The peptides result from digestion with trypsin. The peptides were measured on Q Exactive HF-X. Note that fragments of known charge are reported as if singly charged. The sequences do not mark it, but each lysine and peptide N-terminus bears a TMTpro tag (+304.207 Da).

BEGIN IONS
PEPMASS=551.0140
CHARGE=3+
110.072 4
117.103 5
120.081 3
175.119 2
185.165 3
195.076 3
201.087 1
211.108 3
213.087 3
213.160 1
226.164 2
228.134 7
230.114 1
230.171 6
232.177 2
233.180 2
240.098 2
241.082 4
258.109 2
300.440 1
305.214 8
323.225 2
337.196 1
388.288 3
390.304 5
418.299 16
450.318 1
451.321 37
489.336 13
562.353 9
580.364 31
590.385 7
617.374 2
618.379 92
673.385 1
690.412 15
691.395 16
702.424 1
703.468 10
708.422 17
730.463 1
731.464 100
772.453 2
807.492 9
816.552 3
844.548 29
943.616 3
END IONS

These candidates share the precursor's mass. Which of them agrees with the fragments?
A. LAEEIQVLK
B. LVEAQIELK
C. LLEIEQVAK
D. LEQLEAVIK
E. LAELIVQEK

Selected: E, LAELIVQEK. Looking at matched b and y ions, we get 6 for A, 4 for B, 4 for C, 4 for D and 12 for E.

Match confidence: high
Matched peaks: {"185.165": "IV-28 internal", "201.087": "AE internal", "213.160": "IV internal", "226.164": "y1(2+)", "228.134": "VQ internal", "230.114": "QE-28 internal", "240.098": "QE-18 internal", "258.109": "QE internal", "305.214": "tag ion", "390.304": "a1", "418.299": "b1", "451.321": "y1", "489.336": "b2", "562.353": "y2-18", "580.364": "y2", "590.385": "a3", "617.374": "y8(2+)", "618.379": "b3", "690.412": "y3-18", "691.395": "y3-17", "703.468": "a4", "708.422": "y3", "731.464": "b4", "807.492": "y4", "816.552": "a5", "844.548": "b5", "943.616": "b6"}